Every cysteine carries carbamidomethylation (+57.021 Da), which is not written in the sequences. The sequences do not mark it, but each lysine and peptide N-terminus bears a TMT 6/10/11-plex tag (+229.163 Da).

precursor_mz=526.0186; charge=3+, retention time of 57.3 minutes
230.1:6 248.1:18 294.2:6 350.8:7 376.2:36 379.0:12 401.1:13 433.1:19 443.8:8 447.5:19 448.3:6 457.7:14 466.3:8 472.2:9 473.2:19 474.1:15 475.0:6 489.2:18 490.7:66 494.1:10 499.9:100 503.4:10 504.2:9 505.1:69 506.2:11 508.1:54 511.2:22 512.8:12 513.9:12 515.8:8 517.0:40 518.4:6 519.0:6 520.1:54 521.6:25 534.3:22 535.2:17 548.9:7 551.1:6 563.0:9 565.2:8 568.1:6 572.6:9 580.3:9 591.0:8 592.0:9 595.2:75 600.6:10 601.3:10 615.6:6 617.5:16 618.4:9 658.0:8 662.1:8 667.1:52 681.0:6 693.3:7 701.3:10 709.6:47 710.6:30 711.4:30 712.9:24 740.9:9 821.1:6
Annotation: 376.2 -> y1; 447.5 -> y2; 534.3 -> y3; 294.2 -> b1^2; 350.8 -> b2^2; 457.7 -> b4^2; 565.2 -> b6^2; 592.0 -> b7-18^2; 520.1 -> precursor-18^3; 448.3 -> y2 iso1
Top hit: KLTLQSAK
Assignment confidence: 0.99
PTMs: only the fixed ones
Monoisotopic mass: 1575.0328 Da
Intensity explained: 15%
From protein: Merlin (Nf2, P46662)
Position in protein: 580-587

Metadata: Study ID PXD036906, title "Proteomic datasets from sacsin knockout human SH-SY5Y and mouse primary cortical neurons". Sample organism: Mus musculus. The proteins were cleaved with trypsin. Fragmentation mode: CID. Expect fragment mass errors of up to 0.5 m/z.